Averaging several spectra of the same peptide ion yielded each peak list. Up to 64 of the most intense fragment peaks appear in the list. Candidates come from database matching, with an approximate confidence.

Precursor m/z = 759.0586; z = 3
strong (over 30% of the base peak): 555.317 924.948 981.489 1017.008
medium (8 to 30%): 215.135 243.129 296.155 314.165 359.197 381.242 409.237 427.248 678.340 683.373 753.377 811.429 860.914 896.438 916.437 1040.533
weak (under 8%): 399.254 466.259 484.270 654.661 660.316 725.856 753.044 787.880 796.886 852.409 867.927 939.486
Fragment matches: 924.948 y17++; 1017.008 y19++; 555.317 y5+; 981.489 y18++; 314.165 b3+; 896.438 y16++; 215.135 a2+; 683.373 y6+; 811.429 y7+; 427.248 b4+; 243.129 b2+; 296.155 b3-H2O+; 753.377 precursor-NH3+++; 409.237 b4-H2O+; 678.340 y19+++; 916.437 y17-NH3++; 359.197 y3+; 860.914 b16++; 1040.533 y9+; 725.856 y12++; 660.316 b13-NH3++; 753.044 precursor-H2O+++; 867.927 y15++; 466.259 b5-H2O+; 654.661 y18+++; 796.886 b15++; 939.486 y8+; 399.254 a4+; 484.270 b5+; 787.880 b15-H2O++
Match: EIALGGGNIHC[+57.0215]ITQQQPVRPS (0.99)
Chemical formula: C96H159N31O31S; Theoretical neutral mass: 2274.1539 Da; Intensity explained: 97%

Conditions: Sample: Zea mays. Acquired with CID fragmentation.